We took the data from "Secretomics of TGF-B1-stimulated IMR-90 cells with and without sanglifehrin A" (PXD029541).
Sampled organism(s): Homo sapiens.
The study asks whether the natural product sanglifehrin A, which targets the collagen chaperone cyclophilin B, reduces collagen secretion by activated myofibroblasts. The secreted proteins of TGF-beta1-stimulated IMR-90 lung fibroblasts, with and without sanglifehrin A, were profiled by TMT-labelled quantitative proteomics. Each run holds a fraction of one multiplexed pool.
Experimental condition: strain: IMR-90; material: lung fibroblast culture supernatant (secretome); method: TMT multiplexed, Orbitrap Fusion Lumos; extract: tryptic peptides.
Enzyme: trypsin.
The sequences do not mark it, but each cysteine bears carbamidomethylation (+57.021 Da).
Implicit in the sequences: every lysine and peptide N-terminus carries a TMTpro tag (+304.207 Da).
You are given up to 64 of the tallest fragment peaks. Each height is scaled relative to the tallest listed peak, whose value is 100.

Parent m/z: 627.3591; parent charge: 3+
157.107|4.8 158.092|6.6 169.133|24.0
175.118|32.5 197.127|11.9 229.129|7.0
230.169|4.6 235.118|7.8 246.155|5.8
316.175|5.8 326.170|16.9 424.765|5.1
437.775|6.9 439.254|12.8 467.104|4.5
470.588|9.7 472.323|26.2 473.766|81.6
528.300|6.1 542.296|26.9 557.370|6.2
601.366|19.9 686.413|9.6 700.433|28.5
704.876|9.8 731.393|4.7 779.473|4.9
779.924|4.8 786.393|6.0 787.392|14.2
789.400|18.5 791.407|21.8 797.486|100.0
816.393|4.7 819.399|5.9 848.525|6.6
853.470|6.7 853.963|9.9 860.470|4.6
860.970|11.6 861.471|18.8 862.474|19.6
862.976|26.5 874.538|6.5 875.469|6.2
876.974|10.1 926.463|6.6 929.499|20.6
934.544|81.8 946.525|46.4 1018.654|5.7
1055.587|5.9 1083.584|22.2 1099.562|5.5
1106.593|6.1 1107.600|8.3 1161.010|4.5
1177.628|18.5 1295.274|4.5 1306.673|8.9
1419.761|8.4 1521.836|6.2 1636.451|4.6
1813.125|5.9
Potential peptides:
* RLEAGDHPVELLAR | 99%
Chemical formula: C76[13C]7H139N23[15N]2O24; Monoisotopic mass: 1879.0600 Da; Mass error: -2.4 ppm; Intensity explained: 70%; Bonds covered: 12 of 13; Protein: SPARC (SPARC, P09486); Species: Homo sapiens; Stretches of unproven order: G5-D6
Peak annotations:
y1 175.12
y2 246.16
y4 472.32
y5 601.37
y6 700.43
y7 797.49
y8 934.54
y10 1106.59
y11 1177.63
y12 1306.67
y13 1419.76
b6 946.53
b6^2 473.77
b7 1083.58
b7^2 542.30
b10^2 704.88
b11 1521.84
y1-18 157.11
y1-17 158.09
y2-17 229.13
y7-18 779.47
b2-17 557.37
b3-17 686.41
b6-17 929.50
a7 1055.59
int. PV-28 169.13
int. PV 197.13
int. HP 235.12
int. PVE 326.17
int. PVEL 439.25
y10 13C 1107.60